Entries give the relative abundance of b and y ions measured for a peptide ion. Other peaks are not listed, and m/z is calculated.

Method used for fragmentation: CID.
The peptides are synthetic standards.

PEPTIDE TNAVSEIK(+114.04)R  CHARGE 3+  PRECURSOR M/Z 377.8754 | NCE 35
746.42 ... 153 "y5"
715.36 ... 14 "b7"
659.38 ... 42 "y4"
602.28 ... 222 "b6"
530.34 ... 680 "y3"
515.79 ... 250 "y8^2+"
479.25 ... 194 "b8^2+"
473.24 ... 139 "b5"
458.76 ... 763 "y7^2+"
423.25 ... 347 "y6^2+"
417.26 ... 999 "y2"
386.20 ... 180 "b4"
373.71 ... 14 "y5^2+"
330.20 ... 125 "y4^2+"
287.14 ... 208 "b3"
265.67 ... 277 "y3^2+"
216.10 ... 291 "b2"
209.13 ... 55 "y2^2+"
175.12 ... 139 "y1"

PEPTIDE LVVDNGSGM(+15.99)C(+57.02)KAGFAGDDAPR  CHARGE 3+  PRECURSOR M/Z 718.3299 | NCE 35
1020.45 ... 30 "y20^2+"
976.45 ... 80 "y10"
970.91 ... 999 "y19^2+"
921.38 ... 390 "y18^2+"
905.41 ... 130 "y9"
889.41 ... 40 "b9"
863.87 ... 180 "y17^2+"
848.39 ... 130 "y8"
806.85 ... 190 "y16^2+"
790.86 ... 20 "b16^2+"
778.34 ... 80 "y15^2+"
762.35 ... 110 "b15^2+"
742.37 ... 10 "b8"
734.82 ... 90 "y14^2+"
706.31 ... 100 "y13^2+"
701.32 ... 290 "y7"
685.35 ... 100 "b7"
653.30 ... 50 "b13^2+"
632.79 ... 30 "y12^2+"
630.28 ... 230 "y6"
624.79 ... 60 "b12^2+"
598.32 ... 80 "b6"
589.27 ... 20 "b11^2+"
573.26 ... 40 "y5"
552.78 ... 30 "y11^2+"
541.30 ... 20 "b5"
458.24 ... 40 "y4"
427.26 ... 20 "b4"
424.70 ... 10 "y8^2+"
343.21 ... 50 "y3"
312.23 ... 20 "b3"
213.16 ... 30 "b2"

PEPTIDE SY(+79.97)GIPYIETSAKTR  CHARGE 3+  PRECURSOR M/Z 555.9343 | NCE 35
1003.42 ... 10 "b8"
905.51 ... 40 "y8"
874.37 ... 30 "b7"
792.42 ... 110 "y7"
789.88 ... 40 "y13^2+"
761.29 ... 90 "b6"
668.37 ... 270 "y12^2+"
663.38 ... 120 "y6"
639.86 ... 40 "y11^2+"
598.23 ... 20 "b5"
583.31 ... 999 "y10^2+"
562.33 ... 50 "y5"
534.79 ... 70 "y9^2+"
501.17 ... 230 "b4"
475.30 ... 90 "y4"
453.26 ... 60 "y8^2+"
404.26 ... 40 "y3"
396.71 ... 50 "y7^2+"
388.09 ... 220 "b3"
332.19 ... 60 "y6^2+"
331.07 ... 140 "b2"
281.67 ... 20 "y5^2+"
276.17 ... 30 "y2"
238.15 ... 10 "y4^2+"
175.12 ... 10 "y1"

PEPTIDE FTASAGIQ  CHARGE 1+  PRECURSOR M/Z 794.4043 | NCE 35
648.34 ... 999 "b7"
647.34 ... 14 "y7"
546.29 ... 169 "y6"
535.25 ... 141 "b6"
478.23 ... 98 "b5"
475.25 ... 183 "y5"
388.22 ... 127 "y4"
317.18 ... 28 "y3"
260.16 ... 14 "y2"

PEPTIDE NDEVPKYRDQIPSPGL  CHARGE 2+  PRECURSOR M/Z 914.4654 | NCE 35
857.44 ... 390 "y15^2+"
848.92 ... 639 "b15^2+"
846.40 ... 130 "b7"
826.43 ... 110 "y8"
820.41 ... 190 "b14^2+"
799.93 ... 699 "y14^2+"
771.88 ... 300 "b13^2+"
735.41 ... 400 "y13^2+"
728.36 ... 140 "b12^2+"
711.40 ... 230 "y7"
685.88 ... 999 "y12^2+"
683.34 ... 50 "b6"
679.84 ... 70 "b11^2+"
637.35 ... 40 "y11^2+"
623.30 ... 30 "b10^2+"
583.34 ... 120 "y6"
573.30 ... 60 "y10^2+"
559.27 ... 20 "b9^2+"
555.24 ... 180 "b5"
491.77 ... 10 "y9^2+"
470.26 ... 639 "y5"
458.19 ... 150 "b4"
373.21 ... 50 "y4"
359.12 ... 290 "b3"
286.18 ... 460 "y3"

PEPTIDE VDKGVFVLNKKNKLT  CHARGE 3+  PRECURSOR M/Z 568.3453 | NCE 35
972.55 ... 10 "b9"
958.60 ... 20 "y8"
858.51 ... 20 "b8"
845.52 ... 50 "y7"
802.48 ... 230 "y14^2+"
792.49 ... 100 "b14^2+"
745.42 ... 500 "b7"
735.94 ... 170 "b13^2+"
731.48 ... 30 "y6"
680.92 ... 829 "y12^2+"
671.90 ... 100 "b12^2+"
652.41 ... 60 "y11^2+"
646.36 ... 40 "b6"
614.87 ... 20 "b11^2+"
603.38 ... 150 "y5"
602.87 ... 110 "y10^2+"
550.83 ... 20 "b10^2+"
529.34 ... 999 "y9^2+"
499.29 ... 50 "b5"
479.81 ... 50 "y8^2+"
475.29 ... 30 "y4"
423.26 ... 20 "y7^2+"
400.22 ... 30 "b4"
366.24 ... 20 "y6^2+"
343.20 ... 20 "b3"
233.15 ... 20 "y2"
215.10 ... 40 "b2"

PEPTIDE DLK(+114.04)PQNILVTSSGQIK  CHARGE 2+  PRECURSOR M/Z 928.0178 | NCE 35
1384.78 ... 999 "y13"
1287.73 ... 20 "y12"
1236.69 ... 30 "b10"
1159.67 ... 40 "y11"
1135.65 ... 80 "b9"
1045.63 ... 30 "y10"
1036.58 ... 40 "b8"
932.54 ... 30 "y9"
870.50 ... 40 "y15^2+"
854.97 ... 10 "b15^2+"
819.46 ... 100 "y8"
813.96 ... 270 "y14^2+"
810.41 ... 10 "b6"
798.42 ... 110 "b14^2+"
720.39 ... 200 "y7"
696.37 ... 20 "b5"
692.89 ... 60 "y13^2+"
619.34 ... 70 "y6"
532.31 ... 20 "y5"
471.26 ... 539 "b3"
445.28 ... 10 "y4"

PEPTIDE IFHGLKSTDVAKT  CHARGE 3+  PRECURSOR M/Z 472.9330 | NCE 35
1169.63 ... 43 "b11"
783.45 ... 87 "b7"
721.37 ... 65 "y7"
696.42 ... 87 "b6"
652.35 ... 326 "y12^2+"
649.37 ... 825 "b12^2+"
634.34 ... 43 "y6"
585.32 ... 391 "b11^2+"
578.82 ... 760 "y11^2+"
568.32 ... 109 "b5"
549.80 ... 109 "b10^2+"
533.29 ... 152 "y5"
510.29 ... 391 "y10^2+"
500.27 ... 174 "b9^2+"
481.78 ... 22 "y9^2+"
455.24 ... 999 "b4"
442.75 ... 456 "b8^2+"
425.24 ... 130 "y8^2+"
418.27 ... 217 "y4"
398.22 ... 217 "b3"
392.23 ... 195 "b7^2+"
361.19 ... 43 "y7^2+"
348.71 ... 87 "b6^2+"
319.20 ... 43 "y3"
317.67 ... 22 "y6^2+"
261.16 ... 109 "b2"
248.16 ... 43 "y2"
228.12 ... 43 "b4^2+"
199.61 ... 43 "b3^2+"

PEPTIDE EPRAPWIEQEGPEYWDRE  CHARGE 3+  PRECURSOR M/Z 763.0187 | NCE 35
1437.59 ... 60 "y11"
1308.55 ... 80 "y10"
1293.62 ... 150 "b11"
1236.60 ... 130 "b10"
1180.49 ... 220 "y9"
1107.56 ... 80 "b9"
1079.50 ... 20 "y17^2+"
1070.50 ... 140 "b17^2+"
1051.45 ... 999 "y8"
994.43 ... 729 "y7"
992.45 ... 100 "b16^2+"
979.50 ... 160 "b8"
952.93 ... 20 "y15^2+"
934.93 ... 300 "b15^2+"
917.41 ... 150 "y14^2+"
897.37 ... 80 "y6"
850.46 ... 200 "b7"
841.89 ... 420 "b14^2+"
775.84 ... 40 "y12^2+"
768.33 ... 250 "y5"
737.37 ... 80 "b6"
719.30 ... 669 "y11^2+"
695.84 ... 20 "b12^2+"
654.78 ... 300 "y10^2+"
647.31 ... 500 "b11^2+"
618.80 ... 330 "b10^2+"
605.27 ... 689 "y4"
590.75 ... 130 "y9^2+"
554.28 ... 190 "b9^2+"
526.23 ... 470 "y8^2+"
497.72 ... 769 "y7^2+"
490.25 ... 80 "b8^2+"
454.24 ... 30 "b4"
425.73 ... 80 "b7^2+"
419.19 ... 290 "y3"
384.67 ... 30 "y5^2+"
383.20 ... 20 "b3"
369.19 ... 60 "b6^2+"
304.16 ... 120 "y2"
227.10 ... 20 "b2"

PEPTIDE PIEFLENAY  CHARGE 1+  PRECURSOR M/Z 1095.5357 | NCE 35
914.46 ... 999 "b8"
885.40 ... 20 "y7"
843.42 ... 190 "b7"
756.36 ... 50 "y6"
729.38 ... 350 "b6"
609.29 ... 30 "y5"
600.34 ... 120 "b5"
487.26 ... 120 "b4"
367.16 ... 10 "y3"
340.19 ... 40 "b3"

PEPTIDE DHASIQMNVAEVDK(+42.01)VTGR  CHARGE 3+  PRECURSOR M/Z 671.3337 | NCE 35
1295.60 ... 20 "b12"
1196.54 ... 60 "b11"
1115.61 ... 20 "y10"
1067.49 ... 40 "b10"
1016.54 ... 130 "y9"
996.46 ... 50 "b9"
945.50 ... 80 "y8"
919.44 ... 70 "b17^2+"
897.39 ... 40 "b8"
890.93 ... 999 "b16^2+"
880.45 ... 30 "y16^2+"
844.94 ... 20 "y15^2+"
840.41 ... 380 "b15^2+"
816.46 ... 110 "y7"
801.42 ... 20 "y14^2+"
790.87 ... 280 "b14^2+"
783.35 ... 70 "b7"
717.39 ... 190 "y6"
705.82 ... 90 "b13^2+"
680.85 ... 20 "y12^2+"
652.30 ... 60 "b6"
648.31 ... 350 "b12^2+"
615.33 ... 50 "y11^2+"
602.36 ... 120 "y5"
598.77 ... 180 "b11^2+"
558.31 ... 130 "y10^2+"
534.25 ... 100 "b10^2+"
524.25 ... 40 "b5"
508.77 ... 60 "y9^2+"
498.73 ... 260 "b9^2+"
473.25 ... 40 "y8^2+"
449.20 ... 40 "b8^2+"
432.26 ... 170 "y4"
411.16 ... 10 "b4"
408.73 ... 40 "y7^2+"
392.18 ... 20 "b7^2+"
359.20 ... 30 "y6^2+"
333.19 ... 200 "y3"
326.66 ... 20 "b6^2+"
301.68 ... 20 "y5^2+"
232.14 ... 240 "y2"